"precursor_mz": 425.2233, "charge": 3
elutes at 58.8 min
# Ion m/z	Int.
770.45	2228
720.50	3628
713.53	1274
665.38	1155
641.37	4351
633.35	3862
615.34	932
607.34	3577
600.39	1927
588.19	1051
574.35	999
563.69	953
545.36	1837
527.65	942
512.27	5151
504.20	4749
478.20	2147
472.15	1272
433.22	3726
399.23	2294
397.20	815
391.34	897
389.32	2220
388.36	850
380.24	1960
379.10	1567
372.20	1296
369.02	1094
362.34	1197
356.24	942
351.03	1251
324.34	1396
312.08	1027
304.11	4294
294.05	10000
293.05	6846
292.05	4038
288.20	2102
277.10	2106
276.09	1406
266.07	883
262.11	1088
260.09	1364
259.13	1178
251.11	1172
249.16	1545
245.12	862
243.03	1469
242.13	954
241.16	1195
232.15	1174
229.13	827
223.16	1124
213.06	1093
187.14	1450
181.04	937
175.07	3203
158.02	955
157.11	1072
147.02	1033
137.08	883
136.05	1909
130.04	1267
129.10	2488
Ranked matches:
1. RLELEEAEER: high, 90%
Modifications: none
Formula: C52H88N16O21
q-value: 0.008
Measured neutral mass: 1272.648 Da
Annotated peaks: b4 512.27, y4 504.20, b5 641.37, y2 304.11, y5 633.35, y3 433.22, y1 175.07, a1 129.10, b3 399.23, b6 770.45, y1-H2O 157.11

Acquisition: Origin (species): Leishmania donovani. Sample details: strain: HU3; material: promastigote cells; time: mid-logarithmic growth phase; medium: RPMI with 10% fetal bovine serum and hemin. Proteins were cut into peptides with trypsin. Instrument = LTQ Orbitrap Velos. Fragment m/z values are accurate only to about 0.5.